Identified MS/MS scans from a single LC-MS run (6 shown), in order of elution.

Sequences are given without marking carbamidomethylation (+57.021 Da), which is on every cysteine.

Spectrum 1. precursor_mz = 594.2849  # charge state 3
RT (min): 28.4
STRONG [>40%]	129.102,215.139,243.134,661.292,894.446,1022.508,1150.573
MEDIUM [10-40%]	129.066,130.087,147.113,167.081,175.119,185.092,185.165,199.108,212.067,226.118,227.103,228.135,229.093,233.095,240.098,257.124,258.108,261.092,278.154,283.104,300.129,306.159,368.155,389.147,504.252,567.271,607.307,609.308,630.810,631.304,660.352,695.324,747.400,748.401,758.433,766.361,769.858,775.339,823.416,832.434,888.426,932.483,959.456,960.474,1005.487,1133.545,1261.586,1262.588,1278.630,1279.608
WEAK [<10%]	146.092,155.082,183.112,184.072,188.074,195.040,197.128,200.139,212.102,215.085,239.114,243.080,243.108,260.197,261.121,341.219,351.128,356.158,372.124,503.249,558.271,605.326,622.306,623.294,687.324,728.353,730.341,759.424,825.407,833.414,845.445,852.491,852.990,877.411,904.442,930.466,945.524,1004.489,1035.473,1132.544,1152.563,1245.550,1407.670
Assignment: LEMEQQQAYRPEMK
Reliability: near certain
Annotation:
ion	m/z
y1 +K	147.113
y2 +M	278.154
y4 +PE	504.252
y5 +R	660.352
y6 +Y	823.416
y7 +A	894.446
y8 +Q	1022.508
y9 +Q	1150.573
y10 +Q	1278.630
y11 +E	1407.670
y12²⁺ +M	769.858
b2 +LE	243.134
y1-H2O	129.102
y1-NH3	130.087
y8-H2O	1004.489
y8-NH3	1005.487
y8-NH3²⁺	503.249
y9-NH3	1133.545
y9-NH3²⁺	567.271
y10-H2O²⁺	630.810
y10-NH3²⁺	631.304
a2	215.139
int PE-CO	199.108
int PE	227.103
int EM-CO	233.095
int EQ-H2O	240.098
int EM-H2O	243.080
int QQ	257.124
int EQ	258.108
int EM	261.092
int MEQ	389.147

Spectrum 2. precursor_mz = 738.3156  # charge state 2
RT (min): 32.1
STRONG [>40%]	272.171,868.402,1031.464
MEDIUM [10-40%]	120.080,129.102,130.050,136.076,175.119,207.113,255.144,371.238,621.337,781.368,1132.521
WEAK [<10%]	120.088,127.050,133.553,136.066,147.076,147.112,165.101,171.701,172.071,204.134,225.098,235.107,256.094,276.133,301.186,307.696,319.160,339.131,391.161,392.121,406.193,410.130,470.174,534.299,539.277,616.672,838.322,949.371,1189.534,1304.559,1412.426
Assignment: NGN[+0.9840]GTYSCSYVPR
Reliability: near certain
Annotation:
ion	m/z
y1 +R	175.119
y2 +P	272.171
y3 +V	371.238
y4 +Y	534.299
y5 +S	621.337
y6 +C	781.368
y7 +S	868.402
y8 +Y	1031.464
y9 +T	1132.521
y10 +G	1189.534
y11 +N[+0.9840]	1304.559
b2 +NG	172.071
y2-NH3	255.144
imm Y	136.076

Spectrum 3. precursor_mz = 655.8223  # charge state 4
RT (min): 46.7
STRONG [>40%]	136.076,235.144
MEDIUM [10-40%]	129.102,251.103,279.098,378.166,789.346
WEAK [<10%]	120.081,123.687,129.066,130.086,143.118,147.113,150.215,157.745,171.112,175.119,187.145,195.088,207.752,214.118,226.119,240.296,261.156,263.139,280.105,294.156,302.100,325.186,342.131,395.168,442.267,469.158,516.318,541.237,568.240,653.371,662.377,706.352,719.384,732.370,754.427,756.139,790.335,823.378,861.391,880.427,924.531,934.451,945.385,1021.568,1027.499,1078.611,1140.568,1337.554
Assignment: YVDYVNCGHVTAYGPGLTHGVVNK
Reliability: very likely
Annotation:
ion	m/z
y1 +K	147.113
y2 +N	261.156
y5 +GVV	516.318
y6 +H	653.371
y7 +T	754.427
y9 +GL	924.531
y10 +P	1021.568
y11 +G	1078.611
b2 +YV	263.139
b3 +D	378.166
b4 +Y	541.237
y1-H2O	129.102
y1-NH3	130.086
y4-NH3	442.267
a2	235.144
int GL-CO	143.118
int GL	171.112
int GH	195.088
int VN	214.118
int DY-CO	251.103
int DY	279.098
int GHV	294.156
int GPGL	325.186
int NCGH	469.158
imm Y	136.076

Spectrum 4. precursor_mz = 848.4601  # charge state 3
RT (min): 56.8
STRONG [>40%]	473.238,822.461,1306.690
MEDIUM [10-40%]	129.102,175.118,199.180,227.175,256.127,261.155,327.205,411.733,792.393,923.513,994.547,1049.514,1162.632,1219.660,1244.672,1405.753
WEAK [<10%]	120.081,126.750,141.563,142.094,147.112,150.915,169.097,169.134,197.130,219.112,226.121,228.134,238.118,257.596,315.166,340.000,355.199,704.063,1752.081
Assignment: GAVSPGTLTPTGVVSGPAATPTAQHLR
Reliability: very likely
Annotation:
ion	m/z
y1 +R	175.118
y7	822.461
y7²⁺	411.733
y8 +T	923.513
y9 +A	994.547
y11 +PA	1162.632
y12 +G	1219.660
y13 +S	1306.690
y14 +V	1405.753
b3 +GAV	228.134
b4 +S	315.166
int PA	169.097
int GPA	226.121
int PGT-H2O	238.118
int PGT	256.127
int AVSP	355.199

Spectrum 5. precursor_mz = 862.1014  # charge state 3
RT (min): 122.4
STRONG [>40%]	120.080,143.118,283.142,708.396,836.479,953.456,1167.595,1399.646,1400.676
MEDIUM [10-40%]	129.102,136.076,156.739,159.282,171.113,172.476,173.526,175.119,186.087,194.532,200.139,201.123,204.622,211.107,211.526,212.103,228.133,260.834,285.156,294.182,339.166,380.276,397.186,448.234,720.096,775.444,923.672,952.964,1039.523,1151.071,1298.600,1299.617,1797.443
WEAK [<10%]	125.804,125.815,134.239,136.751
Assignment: GINPANIGFSTLTMESDKFICIR
Reliability: very likely
Annotation:
ion	m/z
y1 +R	175.119
y3 +CI	448.234
y5 +FI	708.396
y6 +K	836.479
y9 +ESD	1167.595
y10 +M	1298.600
y11 +T	1399.646
y16²⁺	952.964
b2 +GI	171.113
b3 +N	285.156
b14-NH3	1400.676
a2	143.118
int AN	186.087
int IN-CO	200.139
int NP	212.103
int IN	228.133
int NPA	283.142
int NPAN	397.186
imm F	120.080

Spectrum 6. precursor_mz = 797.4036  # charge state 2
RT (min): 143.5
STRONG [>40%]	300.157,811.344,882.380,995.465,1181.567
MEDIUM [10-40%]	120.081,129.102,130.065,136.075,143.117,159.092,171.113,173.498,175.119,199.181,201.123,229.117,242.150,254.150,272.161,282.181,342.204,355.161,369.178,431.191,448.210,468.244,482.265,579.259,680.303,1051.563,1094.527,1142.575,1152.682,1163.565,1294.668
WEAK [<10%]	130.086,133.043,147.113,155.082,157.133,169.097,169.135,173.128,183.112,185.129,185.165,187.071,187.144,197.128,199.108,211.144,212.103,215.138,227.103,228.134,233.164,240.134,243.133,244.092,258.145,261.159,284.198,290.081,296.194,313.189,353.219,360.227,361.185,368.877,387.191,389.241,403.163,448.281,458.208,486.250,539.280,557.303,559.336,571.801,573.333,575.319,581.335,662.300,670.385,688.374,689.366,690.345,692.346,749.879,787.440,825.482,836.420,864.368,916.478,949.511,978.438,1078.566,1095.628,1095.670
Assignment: ADIISVLAMTMSGER
Reliability: near certain
Annotation:
ion	m/z
y1 +R	175.119
y3 +GE	361.185
y4 +S	448.210
y5 +M	579.259
y6 +T	680.303
y7 +M	811.344
y8 +A	882.380
y9 +L	995.465
y10 +V	1094.527
y11 +S	1181.567
y12 +I	1294.668
b2 +AD	187.071
b3 +I	300.157
y4-NH3	431.191
y6-H2O	662.300
y8-H2O	864.368
y9-NH3	978.438
y11-H2O	1163.565
b5-H2O	482.265
b6-H2O	581.335
a3	272.161
int LA-CO	157.133
int IS-CO	173.128
int IS-H2O	183.112
int LA	185.129
int IS	201.123
int DI	229.117
int VLA	284.198
int DII	342.204

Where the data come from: The sample was obtained from Homo sapiens. Sample details: strain: HCA2-hTert; material: primary fibroblasts; genotype: ATG5 knockout; treatment: heavy SILAC labeling (13C6 Arg, 13C6 Lys); time: 0 days of labeling; medium: SILAC MEM with 15% dialyzed FBS; setting: confluent quiescent culture. The peptide ions were fragmented by HCD.